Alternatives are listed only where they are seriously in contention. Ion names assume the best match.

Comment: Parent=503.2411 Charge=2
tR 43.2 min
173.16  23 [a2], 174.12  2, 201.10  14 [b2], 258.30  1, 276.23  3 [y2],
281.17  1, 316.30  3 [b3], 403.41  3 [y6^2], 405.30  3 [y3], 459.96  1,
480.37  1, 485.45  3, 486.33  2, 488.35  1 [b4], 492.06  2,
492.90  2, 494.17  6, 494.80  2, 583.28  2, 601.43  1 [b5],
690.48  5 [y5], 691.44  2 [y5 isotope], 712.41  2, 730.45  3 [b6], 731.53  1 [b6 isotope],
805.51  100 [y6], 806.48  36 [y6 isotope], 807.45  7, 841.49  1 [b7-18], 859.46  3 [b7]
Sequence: SIDD(+57.02)LEEK (90%)
Modified residues: carbamidomethylation on D4
Chemical formula: C41H68N10O19
Precursor mass error: +1.4 ppm
Neutral mass: 1004.468 Da
Residues the ladder does not order: S1-I2

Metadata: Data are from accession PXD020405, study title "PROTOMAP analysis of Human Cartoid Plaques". The sample under study is from Homo sapiens. The study compares the proteome of ruptured (ulcerated) regions of human carotid atherosclerotic plaques with stable plaque tissue from the same specimens, using the PROTOMAP approach. Recorded for this sample: material: carotid atherosclerotic plaque tissue; clinical group: carotid atherosclerosis; method: SDS-PAGE in-gel tryptic digest, label-free LC-MS/MS; fraction: gel band 14. Peptides were generated by digestion with trypsin. Fragmentation type: CID. MS2 resolution: low (0.5 m/z tolerance).